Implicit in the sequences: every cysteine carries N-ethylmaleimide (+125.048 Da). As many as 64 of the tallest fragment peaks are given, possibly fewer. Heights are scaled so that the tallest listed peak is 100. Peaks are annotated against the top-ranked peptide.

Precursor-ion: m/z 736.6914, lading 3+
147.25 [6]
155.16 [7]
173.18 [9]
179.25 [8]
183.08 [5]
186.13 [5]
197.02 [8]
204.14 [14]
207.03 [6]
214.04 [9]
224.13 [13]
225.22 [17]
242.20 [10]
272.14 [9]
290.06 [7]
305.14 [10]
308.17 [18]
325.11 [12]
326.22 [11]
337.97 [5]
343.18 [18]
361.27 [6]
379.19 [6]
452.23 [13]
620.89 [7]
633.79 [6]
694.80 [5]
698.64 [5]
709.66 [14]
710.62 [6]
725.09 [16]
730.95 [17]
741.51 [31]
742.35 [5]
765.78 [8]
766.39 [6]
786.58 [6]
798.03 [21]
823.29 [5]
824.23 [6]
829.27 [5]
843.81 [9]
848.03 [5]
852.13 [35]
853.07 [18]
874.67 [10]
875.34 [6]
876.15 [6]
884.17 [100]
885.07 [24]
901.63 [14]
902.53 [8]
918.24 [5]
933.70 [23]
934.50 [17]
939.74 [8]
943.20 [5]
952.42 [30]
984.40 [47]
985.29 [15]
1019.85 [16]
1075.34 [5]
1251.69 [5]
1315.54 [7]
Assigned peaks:
  147.25 y(1) +K
  204.14 y(2) +G
  305.14 y(3) +T
  452.23 y(4) +F
  633.79 y(11)²⁺
  741.51 y(13)²⁺ +NT
  798.03 y(14)²⁺ +I
  933.70 y(17)²⁺ +VGD
  984.40 y(18)²⁺ +T
  1019.85 y(19)²⁺ +A
  242.20 b(2) +[Acetyl]-QA
  343.18 b(3) +T
  952.42 b(17)²⁺
  186.13 y(2)-H2O
  224.13 b(2)-H2O
  225.22 b(2)-NH3
  325.11 b(3)-H2O
  823.29 b(8)-H2O
  214.04 a(2)
  884.17 y(16)²⁺ or y(8)
  730.95 p-H2O³⁺
Call: [Acetyl]-QATVGDINTERPGM[Oxidation]LDFTGK
ID confidence: 0.75
Other candidates: none close
Observed mass: 2207.052 Da

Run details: The study's record names Homo sapiens and Mus musculus. Sample details: extract: in-gel tryptic digest. Cleaved with trypsin. The measurements used Orbitrap Fusion Lumos as the mass spectrometer and HCD for fragmentation. Low-resolution MS/MS; allow 0.5 m/z on fragment masses.